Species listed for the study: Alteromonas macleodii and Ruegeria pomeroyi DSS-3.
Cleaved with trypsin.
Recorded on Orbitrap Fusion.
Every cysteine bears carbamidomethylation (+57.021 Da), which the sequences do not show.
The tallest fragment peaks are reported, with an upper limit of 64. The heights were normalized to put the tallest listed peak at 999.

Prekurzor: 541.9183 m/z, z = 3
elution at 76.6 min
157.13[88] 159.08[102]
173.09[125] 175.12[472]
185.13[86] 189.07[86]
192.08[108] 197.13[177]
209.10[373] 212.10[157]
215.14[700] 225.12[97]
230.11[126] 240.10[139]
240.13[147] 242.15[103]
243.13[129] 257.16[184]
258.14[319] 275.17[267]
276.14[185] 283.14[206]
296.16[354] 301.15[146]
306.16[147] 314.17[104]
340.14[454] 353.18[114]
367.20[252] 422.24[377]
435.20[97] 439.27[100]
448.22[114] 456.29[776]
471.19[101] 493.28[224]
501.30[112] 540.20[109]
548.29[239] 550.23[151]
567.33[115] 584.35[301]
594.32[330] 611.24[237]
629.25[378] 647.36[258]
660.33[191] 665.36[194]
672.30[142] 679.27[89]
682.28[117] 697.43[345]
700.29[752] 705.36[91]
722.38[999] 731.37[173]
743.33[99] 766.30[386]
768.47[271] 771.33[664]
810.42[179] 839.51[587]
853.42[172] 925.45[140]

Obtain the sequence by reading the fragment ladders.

The uncharged mass of the precursor at m/z 541.9183 (3+) is 1622.733 Da.

y ladder as read from the C-terminus, with water plus a proton (19.018) as the base:
y2 275.17: +256.15 = possibly K + Q (order not shown)
y3 422.24: +147.07 = F
y4 493.28: +71.04 = A
y5 594.32: +101.04 = T
y6 665.36: +71.04 = A
y7 722.38: +57.02 = G
y8 853.42: +131.04 = M
Taking the last y ion from MH+ leaves 770.32 = a gap (residues unknown)

In the b series, reading runs from the N-terminus and begins at a proton (1.007):
b2 209.10: +208.09 = possibly A + H (order not shown)
b3 340.14: +131.04 = M
b4 471.19: +131.05 = M
b6 629.25: +158.06 = possibly A + S, or G + T (order not shown)
b7 700.29: +71.04 = A
b8 771.33: +71.04 = A

What the steps support is (208.09 Da)MM(158.06 Da)AAMGATAF(256.15 Da); they leave the rest open.

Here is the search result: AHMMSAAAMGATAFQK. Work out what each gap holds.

The gap of 208.09 is AH, calculated 208.096.
The gap of 158.06 is SA, calculated 158.069.
The gap of 256.15 is QK, calculated 256.154.
Total: 1622.737 Da calculated, 1622.733 Da from the precursor.

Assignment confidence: confident
Annotation: 722.38 [y7], 700.29 [b7], 771.33 [b8], 340.14 [b3], 629.25 [b6], 422.24 [y3], 209.10 [b2], 594.32 [y5], 258.14 [y2-NH3], 275.17 [y2], 647.36 [y6-H2O], 611.24 [b6-H2O], 493.28 [y4], 665.36 [y6], 276.14 [internal FQ], 257.16 [y2-H2O], 853.42 [y8], 212.10 [internal SAA-H2O], 301.15 [internal SAAA], 672.30 [a7], 230.11 [internal SAA], 173.09 [internal AT], 682.28 [b7-H2O], 353.18 [y7-NH3(2+)], 448.22 [internal TAFQ], 540.20 [b5-H2O], 159.08 [internal SA], 471.19 [b4], 743.33 [a8], 705.36 [y7-NH3], 189.07 [internal MG]